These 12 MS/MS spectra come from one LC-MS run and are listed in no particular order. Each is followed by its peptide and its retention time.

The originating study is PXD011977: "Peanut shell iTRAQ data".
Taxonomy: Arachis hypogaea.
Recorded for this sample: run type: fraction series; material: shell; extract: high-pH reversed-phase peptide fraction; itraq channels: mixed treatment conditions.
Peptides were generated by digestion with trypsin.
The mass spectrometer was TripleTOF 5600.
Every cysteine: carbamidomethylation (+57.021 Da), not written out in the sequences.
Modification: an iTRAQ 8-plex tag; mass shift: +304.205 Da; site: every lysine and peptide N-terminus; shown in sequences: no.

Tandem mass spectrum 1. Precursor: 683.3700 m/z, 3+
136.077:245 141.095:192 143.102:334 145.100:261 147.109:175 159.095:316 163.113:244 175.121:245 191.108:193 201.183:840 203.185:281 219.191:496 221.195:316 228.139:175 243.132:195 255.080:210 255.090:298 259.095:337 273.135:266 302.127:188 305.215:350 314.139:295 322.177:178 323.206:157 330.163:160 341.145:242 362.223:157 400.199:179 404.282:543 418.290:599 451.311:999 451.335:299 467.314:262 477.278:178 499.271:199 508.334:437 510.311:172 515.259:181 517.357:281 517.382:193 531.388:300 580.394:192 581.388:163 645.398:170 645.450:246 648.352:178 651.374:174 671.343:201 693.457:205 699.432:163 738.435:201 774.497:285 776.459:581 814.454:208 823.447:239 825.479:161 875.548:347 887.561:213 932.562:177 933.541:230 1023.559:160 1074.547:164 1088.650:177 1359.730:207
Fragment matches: 451.311 y1 | 699.432 y3 | 814.454 y4 | 1074.547 y6 | 404.282 b1 | 517.357 b2 | 776.459 b4 | 875.548 b5
Leading candidate: VIQMVVMEDTFK, 99%
RT (min): 49.4

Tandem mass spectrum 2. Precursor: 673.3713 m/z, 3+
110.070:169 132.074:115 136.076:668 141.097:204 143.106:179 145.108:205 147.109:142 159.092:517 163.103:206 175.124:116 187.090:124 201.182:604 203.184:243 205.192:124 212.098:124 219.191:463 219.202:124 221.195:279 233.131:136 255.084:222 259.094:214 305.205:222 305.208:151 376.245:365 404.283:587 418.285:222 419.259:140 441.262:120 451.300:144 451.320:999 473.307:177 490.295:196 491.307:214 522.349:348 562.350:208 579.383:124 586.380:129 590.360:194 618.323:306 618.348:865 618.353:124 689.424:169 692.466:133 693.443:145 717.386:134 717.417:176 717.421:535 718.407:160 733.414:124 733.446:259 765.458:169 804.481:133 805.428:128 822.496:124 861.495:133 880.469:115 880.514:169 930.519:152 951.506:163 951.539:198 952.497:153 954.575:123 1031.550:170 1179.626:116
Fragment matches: 451.320 y1 | 522.349 y2 | 692.466 y4 | 954.575 y6 | 376.245 b1 | 490.295 b2 | 618.353 b3 | 717.421 b4 | 880.469 b5 | 951.506 b6 | 1179.626 b8 | 822.496 y5-NH3 | 590.360 a3 | 689.424 a4 | 136.076 imm. Y
Leading candidate: ANQVYAIDFGLAK, 98%
Likely also present: VSIEAGSTFGWQK, charge 3, m/z 673.37; its peaks: 733.446 b4 | 765.458 y3 | 804.481 b5 | 861.495 b6
RT (min): 32.2

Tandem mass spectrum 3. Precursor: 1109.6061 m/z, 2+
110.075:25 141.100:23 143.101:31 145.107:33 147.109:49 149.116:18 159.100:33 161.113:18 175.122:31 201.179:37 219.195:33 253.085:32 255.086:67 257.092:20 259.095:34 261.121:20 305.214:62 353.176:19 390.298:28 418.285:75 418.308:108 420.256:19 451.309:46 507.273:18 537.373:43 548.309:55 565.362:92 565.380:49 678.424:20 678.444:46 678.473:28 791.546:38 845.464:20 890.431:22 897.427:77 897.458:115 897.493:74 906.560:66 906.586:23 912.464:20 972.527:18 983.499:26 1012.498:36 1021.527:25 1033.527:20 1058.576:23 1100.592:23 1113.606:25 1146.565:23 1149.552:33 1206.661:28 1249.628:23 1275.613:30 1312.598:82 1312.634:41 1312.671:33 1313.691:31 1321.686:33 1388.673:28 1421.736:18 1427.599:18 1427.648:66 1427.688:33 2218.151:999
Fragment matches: 175.122 y1 | 548.309 y4 | 897.458 y7 | 1012.498 y8 | 1149.552 y9 | 1312.598 y10 | 1427.648 y11 | 565.362 b2 | 678.444 b3 | 791.546 b4 | 906.560 b5 | 1206.661 b7 | 1321.686 b8 | 390.298 a1 | 537.373 a2 | 1100.592 precursor-H2O²⁺ | 2218.151 precursor | 305.214 cleaved tag
Leading candidate: LFILDYHDAFMPYLR, 99%
RT (min): 55.7

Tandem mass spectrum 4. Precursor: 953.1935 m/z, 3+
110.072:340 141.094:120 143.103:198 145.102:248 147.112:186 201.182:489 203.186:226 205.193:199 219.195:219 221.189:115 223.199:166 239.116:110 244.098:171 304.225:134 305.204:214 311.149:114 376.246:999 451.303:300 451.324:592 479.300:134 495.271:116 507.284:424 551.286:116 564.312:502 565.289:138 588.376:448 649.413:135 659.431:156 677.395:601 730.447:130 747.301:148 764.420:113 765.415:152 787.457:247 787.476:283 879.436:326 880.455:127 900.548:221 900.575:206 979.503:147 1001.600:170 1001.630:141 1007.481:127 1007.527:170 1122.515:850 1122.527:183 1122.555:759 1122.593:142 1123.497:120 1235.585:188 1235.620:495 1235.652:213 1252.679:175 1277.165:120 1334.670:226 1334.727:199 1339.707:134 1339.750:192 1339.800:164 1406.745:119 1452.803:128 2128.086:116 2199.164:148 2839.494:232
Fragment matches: 451.324 y1 | 588.376 y2 | 730.447 y4 | 787.476 y5 | 900.548 y6 | 1001.600 y7 | 1339.750 y11 | 1452.803 y12 | 765.415 y20³⁺ | 376.246 b1 | 507.284 b2 | 564.312 b3 | 677.395 b4 | 764.420 b5 | 1007.527 b7 | 1122.527 b8 | 1235.620 b9 | 1334.670 b10 | 979.503 b17²⁺ | 2128.086 b19 | 2199.164 b20 | 479.300 a2 | 110.072 imm. H
Leading candidate: AMGLSDQDIVALSGGHTLGAAHK, 99%
RT (min): 26.1

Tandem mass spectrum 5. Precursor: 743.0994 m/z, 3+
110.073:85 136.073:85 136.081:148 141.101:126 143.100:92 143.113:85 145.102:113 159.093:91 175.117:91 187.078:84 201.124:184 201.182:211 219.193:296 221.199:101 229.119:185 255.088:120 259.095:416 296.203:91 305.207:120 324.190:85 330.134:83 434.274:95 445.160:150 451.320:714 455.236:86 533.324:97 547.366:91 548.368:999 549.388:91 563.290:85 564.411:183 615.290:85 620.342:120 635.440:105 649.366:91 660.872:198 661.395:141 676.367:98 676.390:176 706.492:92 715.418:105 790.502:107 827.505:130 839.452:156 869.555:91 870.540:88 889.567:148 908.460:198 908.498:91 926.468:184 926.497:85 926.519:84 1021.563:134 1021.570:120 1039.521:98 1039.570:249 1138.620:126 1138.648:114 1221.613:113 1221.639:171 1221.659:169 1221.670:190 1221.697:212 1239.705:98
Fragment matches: 451.320 y1 | 548.368 y2 | 790.502 y4 | 889.567 y5 | 563.290 b2 | 676.390 b3 | 839.452 b4 | 926.468 b5 | 1039.570 b6 | 1138.620 b7 | 908.460 b5-H2O | 1021.563 b6-H2O | 1221.670 b8-H2O | 136.073 imm. Y
Leading candidate: EELYSLVTVVEIPK, 99%
RT (min): 50.3

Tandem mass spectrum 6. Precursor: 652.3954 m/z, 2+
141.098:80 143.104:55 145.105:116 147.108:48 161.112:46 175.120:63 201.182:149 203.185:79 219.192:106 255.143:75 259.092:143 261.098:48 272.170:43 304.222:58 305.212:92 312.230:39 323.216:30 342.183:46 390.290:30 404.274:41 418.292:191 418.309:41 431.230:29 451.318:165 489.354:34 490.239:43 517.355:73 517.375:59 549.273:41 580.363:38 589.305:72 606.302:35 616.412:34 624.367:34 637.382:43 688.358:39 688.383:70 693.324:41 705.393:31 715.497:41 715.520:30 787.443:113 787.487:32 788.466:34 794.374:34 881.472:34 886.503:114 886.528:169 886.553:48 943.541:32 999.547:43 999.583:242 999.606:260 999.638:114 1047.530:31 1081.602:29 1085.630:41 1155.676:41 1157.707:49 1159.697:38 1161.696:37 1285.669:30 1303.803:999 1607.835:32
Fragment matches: 175.120 y1 | 272.170 y2 | 490.239 y4 | 589.305 y5 | 688.383 y6 | 787.443 y7 | 886.528 y8 | 418.292 b1 | 517.375 b2 | 715.497 b4 | 255.143 y2-NH3 | 342.183 y3-NH3 | 1303.803 precursor | 305.212 cleaved tag
Leading candidate: LVVVVMSPR, 99%
RT (min): 29.7

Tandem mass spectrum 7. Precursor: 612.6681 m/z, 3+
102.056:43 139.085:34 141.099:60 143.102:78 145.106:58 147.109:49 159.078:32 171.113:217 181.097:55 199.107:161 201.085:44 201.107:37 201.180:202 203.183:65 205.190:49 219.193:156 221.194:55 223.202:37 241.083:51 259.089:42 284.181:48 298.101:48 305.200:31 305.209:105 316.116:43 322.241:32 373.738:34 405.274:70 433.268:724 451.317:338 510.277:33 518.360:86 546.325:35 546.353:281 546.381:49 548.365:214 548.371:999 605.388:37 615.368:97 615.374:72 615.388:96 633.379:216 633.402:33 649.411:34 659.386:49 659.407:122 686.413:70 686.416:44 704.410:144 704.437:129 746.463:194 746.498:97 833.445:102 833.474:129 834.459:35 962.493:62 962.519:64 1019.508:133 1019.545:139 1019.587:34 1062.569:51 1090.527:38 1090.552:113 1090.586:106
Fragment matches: 451.317 y1 | 548.371 y2 | 649.411 y3 | 746.463 y4 | 373.738 y4²⁺ | 433.268 b1 | 546.353 b2 | 633.379 b3 | 704.437 b4 | 833.474 b5 | 962.519 b6 | 1019.545 b7 | 1090.552 b8 | 615.374 b3-H2O | 686.413 b4-H2O | 405.274 a1 | 518.360 a2 | 605.388 a3 | 1062.569 a8 | 159.078 internal-SA | 171.113 internal-PT-CO | 181.097 internal-PT-H2O | 199.107 internal-PT | 201.085 internal-AE | 102.056 imm. E | 305.209 cleaved tag
Leading candidate: QISAEEGAPTPK, 99%
RT (min): 8.2

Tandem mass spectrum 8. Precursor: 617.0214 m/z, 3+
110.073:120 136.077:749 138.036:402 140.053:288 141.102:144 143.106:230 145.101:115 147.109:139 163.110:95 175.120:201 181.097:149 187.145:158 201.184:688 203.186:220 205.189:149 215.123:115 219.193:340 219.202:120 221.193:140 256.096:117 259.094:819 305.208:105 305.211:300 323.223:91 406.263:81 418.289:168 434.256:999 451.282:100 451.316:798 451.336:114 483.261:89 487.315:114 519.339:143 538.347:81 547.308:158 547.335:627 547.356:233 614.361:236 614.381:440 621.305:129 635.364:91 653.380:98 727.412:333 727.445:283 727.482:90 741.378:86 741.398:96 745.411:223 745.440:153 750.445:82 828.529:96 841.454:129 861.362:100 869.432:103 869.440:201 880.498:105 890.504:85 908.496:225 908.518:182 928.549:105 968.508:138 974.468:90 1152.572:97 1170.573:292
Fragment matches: 451.316 y1 | 614.381 y2 | 828.529 y4 | 434.256 b1 | 547.335 b2 | 745.440 b4 | 908.496 b5 | 890.504 b5-H2O | 406.263 a1 | 519.339 a2 | 136.077 imm. Y | 305.211 cleaved tag
Leading candidate: EIPTYITLYK, 99%
RT (min): 33.1

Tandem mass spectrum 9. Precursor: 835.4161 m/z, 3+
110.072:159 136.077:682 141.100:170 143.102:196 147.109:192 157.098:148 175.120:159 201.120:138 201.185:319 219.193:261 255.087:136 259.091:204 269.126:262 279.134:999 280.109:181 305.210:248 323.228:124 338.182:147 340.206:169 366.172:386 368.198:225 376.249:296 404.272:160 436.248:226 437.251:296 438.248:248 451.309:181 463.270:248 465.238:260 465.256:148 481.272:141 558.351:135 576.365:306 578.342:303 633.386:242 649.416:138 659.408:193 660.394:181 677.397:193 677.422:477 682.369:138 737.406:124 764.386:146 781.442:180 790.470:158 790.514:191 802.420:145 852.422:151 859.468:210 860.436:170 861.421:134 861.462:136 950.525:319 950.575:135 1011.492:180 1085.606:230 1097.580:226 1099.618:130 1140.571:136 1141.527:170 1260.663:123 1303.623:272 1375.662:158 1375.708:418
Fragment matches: 279.134 y2 | 366.172 y3 | 764.386 y7 | 376.249 b1 | 576.365 b3 | 677.422 b4 | 950.525 b6 | 1097.580 b7 | 1260.663 b8 | 1375.708 b9 | 558.351 b3-H2O | 659.408 b4-H2O | 649.416 a4 | 269.126 internal-PGN | 136.077 imm. Y
Leading candidate: ASLTICFYDPPGNVIGESPY, 99%
RT (min): 51.5

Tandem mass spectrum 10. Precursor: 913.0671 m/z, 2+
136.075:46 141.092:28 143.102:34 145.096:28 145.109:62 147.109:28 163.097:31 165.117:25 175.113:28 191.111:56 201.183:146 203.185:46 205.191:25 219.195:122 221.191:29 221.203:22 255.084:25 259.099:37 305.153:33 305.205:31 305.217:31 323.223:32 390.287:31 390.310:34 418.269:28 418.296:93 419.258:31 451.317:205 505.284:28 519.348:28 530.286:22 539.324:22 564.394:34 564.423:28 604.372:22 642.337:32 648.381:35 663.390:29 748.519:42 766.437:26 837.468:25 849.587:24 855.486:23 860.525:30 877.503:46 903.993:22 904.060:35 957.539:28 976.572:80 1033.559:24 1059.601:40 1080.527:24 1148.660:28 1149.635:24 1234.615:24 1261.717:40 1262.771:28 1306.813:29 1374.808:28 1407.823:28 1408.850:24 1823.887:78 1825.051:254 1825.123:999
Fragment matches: 451.317 y1 | 564.394 y2 | 748.519 y4 | 849.587 y5 | 1306.813 y9 | 1407.823 y10 | 418.296 b1 | 519.348 b2 | 648.381 b3 | 877.503 b5 | 976.572 b6 | 1148.660 b8 | 1261.717 b9 | 1374.808 b10 | 1059.601 b7-H2O | 904.060 precursor-H2O²⁺ | 1825.123 precursor
Leading candidate: LTETQVTALLK, 99%
RT (min): 31.8

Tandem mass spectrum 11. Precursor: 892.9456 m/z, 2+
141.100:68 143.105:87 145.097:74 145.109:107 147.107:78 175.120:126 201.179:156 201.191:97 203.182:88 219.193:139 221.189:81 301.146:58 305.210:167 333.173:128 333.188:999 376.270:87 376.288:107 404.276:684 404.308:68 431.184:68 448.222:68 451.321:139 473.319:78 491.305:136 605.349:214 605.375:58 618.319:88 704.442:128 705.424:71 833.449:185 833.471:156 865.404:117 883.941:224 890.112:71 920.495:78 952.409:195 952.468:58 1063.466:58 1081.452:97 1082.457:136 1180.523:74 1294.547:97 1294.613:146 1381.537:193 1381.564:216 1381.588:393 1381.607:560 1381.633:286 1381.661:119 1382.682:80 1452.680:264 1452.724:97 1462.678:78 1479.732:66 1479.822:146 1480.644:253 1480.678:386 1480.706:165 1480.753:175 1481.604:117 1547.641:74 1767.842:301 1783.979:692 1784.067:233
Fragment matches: 175.120 y1 | 333.188 y3 | 448.222 y4 | 618.319 y6 | 952.409 y9 | 1081.452 y10 | 1180.523 y11 | 1294.547 y12 | 1381.607 y13 | 404.276 b1 | 491.305 b2 | 605.349 b3 | 833.471 b5 | 920.495 b6 | 1452.680 b11 | 431.184 y4-NH3 | 1063.466 y10-H2O | 376.288 a1 | 883.941 precursor-H2O²⁺ | 305.210 cleaved tag
Leading candidate: VSNVESSCAVDGTR, 99%
RT (min): 8.3

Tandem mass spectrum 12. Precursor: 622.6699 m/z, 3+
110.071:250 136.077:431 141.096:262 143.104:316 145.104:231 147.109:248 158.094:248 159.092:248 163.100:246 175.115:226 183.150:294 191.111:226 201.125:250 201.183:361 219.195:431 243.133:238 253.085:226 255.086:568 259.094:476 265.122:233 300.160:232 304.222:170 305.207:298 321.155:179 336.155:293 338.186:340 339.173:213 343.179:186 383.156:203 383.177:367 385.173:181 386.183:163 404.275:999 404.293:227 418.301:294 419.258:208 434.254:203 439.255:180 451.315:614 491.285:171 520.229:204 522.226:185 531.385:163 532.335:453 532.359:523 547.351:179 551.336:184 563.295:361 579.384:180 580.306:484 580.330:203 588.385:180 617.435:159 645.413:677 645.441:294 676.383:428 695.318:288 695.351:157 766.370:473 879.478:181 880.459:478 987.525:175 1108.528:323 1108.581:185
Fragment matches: 338.186 y2 | 580.306 y4 | 766.370 y6 | 1108.528 y9 | 404.275 b1 | 532.335 b2 | 645.413 b3 | 158.094 y1-NH3 | 321.155 y2-NH3 | 617.435 a3 | 136.077 imm. Y
Leading candidate: VQLINDLADIEYR, 99%
RT (min): 52.8